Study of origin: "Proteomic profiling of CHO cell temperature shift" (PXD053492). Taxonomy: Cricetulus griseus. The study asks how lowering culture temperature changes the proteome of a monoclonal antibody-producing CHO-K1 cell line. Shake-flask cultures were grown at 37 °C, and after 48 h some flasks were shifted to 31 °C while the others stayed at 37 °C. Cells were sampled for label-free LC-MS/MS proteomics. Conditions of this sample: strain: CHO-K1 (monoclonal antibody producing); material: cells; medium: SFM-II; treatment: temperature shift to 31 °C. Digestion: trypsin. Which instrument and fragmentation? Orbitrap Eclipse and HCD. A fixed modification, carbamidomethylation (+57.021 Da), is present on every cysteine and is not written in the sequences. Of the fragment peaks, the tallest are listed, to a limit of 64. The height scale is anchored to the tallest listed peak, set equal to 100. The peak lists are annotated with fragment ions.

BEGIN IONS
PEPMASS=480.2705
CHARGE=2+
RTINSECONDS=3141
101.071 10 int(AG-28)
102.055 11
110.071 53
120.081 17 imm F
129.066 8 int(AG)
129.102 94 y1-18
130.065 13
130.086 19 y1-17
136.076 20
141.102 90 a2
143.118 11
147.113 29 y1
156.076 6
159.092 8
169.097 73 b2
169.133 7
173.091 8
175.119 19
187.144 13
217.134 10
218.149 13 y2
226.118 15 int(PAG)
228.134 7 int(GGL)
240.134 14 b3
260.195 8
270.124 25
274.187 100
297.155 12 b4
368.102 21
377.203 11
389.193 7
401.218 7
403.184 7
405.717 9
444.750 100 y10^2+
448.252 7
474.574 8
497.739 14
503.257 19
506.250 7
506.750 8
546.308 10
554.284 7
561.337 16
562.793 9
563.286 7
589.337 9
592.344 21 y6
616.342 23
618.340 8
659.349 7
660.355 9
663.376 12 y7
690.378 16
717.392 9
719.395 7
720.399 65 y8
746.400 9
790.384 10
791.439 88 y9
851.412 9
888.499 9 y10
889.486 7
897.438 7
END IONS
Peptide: APAGAFGGLAK
How sure: fairly confident, 90%
Modifications: none; Chemical formula: C44H70N12O12; Error: +2.9 ppm; Intensity explained: 53%; Bonds covered: 7 of 10; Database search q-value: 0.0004; Protein's organism: Cricetulus griseus; Precursor neutral mass: 958.526 Da; Order not fixed by the main ion series: F6-L9